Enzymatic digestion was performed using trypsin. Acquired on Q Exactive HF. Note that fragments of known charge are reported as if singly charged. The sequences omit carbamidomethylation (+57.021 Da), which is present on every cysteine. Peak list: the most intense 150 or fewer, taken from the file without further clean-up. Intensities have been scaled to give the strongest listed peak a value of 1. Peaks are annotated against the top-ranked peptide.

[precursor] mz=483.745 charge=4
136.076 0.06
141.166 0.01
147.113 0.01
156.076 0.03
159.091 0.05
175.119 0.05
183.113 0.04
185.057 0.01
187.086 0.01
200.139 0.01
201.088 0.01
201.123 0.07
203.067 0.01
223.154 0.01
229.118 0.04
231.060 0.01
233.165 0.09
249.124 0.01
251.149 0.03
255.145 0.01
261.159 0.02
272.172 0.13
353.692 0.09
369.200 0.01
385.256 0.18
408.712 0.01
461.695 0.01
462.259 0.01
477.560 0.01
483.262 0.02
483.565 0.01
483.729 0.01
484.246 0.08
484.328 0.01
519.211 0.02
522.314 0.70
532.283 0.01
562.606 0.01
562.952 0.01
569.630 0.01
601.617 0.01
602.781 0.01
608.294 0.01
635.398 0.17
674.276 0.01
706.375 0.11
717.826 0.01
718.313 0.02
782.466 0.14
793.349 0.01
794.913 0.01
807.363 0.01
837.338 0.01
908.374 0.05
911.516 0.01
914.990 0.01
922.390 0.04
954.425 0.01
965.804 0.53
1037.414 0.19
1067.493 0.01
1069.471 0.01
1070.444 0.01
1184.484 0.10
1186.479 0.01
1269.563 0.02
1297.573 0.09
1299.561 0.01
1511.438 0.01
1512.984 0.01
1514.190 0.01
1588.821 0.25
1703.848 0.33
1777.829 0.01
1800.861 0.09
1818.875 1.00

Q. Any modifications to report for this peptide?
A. No modifications to list.

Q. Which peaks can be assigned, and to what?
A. 136.076 imm. Y, 175.119 y1, 201.088 internal AE, 201.123 a2, 203.067 internal DD-CO, 223.154 internal LH-CO, 229.118 b2, 231.060 internal DD, 233.165 internal FL-CO, 251.149 internal LH, 255.145 y2-NH3, 261.159 internal FL, 272.172 y2, 385.256 y3, 522.314 y4, 635.398 y5, 782.466 y6, 794.913 y13^2+, 911.516 y7, 1297.573 b11, 1588.821 y13, 1703.848 y14, 1800.861 y15-H2O, 1818.875 y15

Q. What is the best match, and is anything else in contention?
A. IDDGTREYAEFLHLPR 99%

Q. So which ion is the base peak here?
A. The peak at m/z 1818.875 is the ion y15, which here means the last 15 residues (DDGTREYAEFLHLPR), charge 1+.

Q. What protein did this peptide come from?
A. Phragmoplastin DRP1A (DRP1A, P42697), residues 79 to 94 (shared; other genes: 1).